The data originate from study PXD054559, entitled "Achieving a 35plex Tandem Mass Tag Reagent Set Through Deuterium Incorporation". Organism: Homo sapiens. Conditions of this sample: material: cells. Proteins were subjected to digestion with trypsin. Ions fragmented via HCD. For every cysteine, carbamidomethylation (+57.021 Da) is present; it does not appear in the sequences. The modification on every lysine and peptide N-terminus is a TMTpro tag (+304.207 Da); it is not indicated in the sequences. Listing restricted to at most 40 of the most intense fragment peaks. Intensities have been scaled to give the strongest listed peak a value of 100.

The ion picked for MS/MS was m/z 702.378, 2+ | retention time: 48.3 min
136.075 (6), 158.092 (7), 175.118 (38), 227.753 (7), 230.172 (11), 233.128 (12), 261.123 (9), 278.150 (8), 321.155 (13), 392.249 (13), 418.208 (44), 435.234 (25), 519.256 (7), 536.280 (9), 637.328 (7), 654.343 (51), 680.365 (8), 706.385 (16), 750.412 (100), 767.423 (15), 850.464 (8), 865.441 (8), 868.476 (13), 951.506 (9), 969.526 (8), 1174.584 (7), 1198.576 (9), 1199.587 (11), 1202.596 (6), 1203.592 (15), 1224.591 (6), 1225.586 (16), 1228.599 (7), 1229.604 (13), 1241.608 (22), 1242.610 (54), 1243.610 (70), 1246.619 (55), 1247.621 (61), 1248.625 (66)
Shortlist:
1. SFDLTTPYR 99%
Theoretical neutral mass: 1402.7417 Da; Order not shown by the fragments: P7-Y8
Interpreted peaks:
ion	m/z
immonium Y	136.08
y1-17	158.09
y1	175.12
int(PY-28)	233.13
int(PY)	261.12
y2-17	321.16
b1	392.25
y3-17	418.21
y3	435.23
y4-17	519.26
y4	536.28
y5	637.33
b3	654.34
y6	750.41
b4	767.42
b5-18	850.46
y7	865.44
b5	868.48
b6-18	951.51
b6	969.53